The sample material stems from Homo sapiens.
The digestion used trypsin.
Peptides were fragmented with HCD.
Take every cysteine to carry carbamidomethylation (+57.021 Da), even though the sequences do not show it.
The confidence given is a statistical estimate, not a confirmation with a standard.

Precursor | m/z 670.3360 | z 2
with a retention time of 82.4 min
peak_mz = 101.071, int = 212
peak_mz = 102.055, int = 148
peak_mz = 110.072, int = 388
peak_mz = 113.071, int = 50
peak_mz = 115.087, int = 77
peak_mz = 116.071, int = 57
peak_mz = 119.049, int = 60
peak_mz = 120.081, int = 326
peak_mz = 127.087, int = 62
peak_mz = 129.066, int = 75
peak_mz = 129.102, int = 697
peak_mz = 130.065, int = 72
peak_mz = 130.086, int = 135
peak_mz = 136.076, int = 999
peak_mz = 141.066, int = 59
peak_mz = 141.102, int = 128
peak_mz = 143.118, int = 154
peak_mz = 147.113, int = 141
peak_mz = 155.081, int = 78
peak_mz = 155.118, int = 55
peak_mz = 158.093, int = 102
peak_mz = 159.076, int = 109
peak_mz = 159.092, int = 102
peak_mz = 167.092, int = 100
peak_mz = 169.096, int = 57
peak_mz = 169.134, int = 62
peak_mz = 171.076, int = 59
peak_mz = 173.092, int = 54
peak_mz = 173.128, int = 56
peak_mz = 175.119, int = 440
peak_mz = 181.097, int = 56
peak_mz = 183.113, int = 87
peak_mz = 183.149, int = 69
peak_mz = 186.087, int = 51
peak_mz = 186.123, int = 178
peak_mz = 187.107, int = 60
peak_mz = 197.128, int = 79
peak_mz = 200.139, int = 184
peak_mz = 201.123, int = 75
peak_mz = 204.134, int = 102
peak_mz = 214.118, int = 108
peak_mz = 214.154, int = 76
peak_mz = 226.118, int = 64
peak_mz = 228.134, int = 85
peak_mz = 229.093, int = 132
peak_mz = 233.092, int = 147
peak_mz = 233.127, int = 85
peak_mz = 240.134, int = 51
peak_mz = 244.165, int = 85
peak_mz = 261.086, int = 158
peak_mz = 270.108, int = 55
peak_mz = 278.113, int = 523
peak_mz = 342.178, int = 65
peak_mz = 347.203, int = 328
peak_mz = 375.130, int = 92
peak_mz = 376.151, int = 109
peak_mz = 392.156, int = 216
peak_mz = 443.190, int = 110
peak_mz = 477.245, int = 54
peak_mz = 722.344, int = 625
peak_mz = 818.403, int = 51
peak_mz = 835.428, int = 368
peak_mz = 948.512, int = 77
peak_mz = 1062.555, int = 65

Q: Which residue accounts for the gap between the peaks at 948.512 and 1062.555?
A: Taking the difference yields 114.043, in agreement with asparagine (N), residue mass 114.043.

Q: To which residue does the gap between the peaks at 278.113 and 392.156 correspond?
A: The peaks are 114.043 apart, matching asparagine (N) with residue mass 114.043.

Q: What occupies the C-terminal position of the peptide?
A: R (arginine).

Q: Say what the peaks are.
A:
ion	m/z
y1 +R	175.119
y3 +AT	347.203
y6 +PYD	722.344
y7 +L	835.428
y8 +I	948.512
y9 +N	1062.555
b2 +YN	278.113
b3 +N	392.156
y1-NH3	158.093
y7-NH3	818.403
b2-NH3	261.086
b3-NH3	375.130
internal AT-H2O	155.081
internal AT	173.092
internal NI-CO	200.139
internal NI	228.134
internal NN	229.093
internal NNI	342.178
internal PYD	376.151
immonium Y	136.076

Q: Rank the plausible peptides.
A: YNNILPYDATR
How sure: almost certain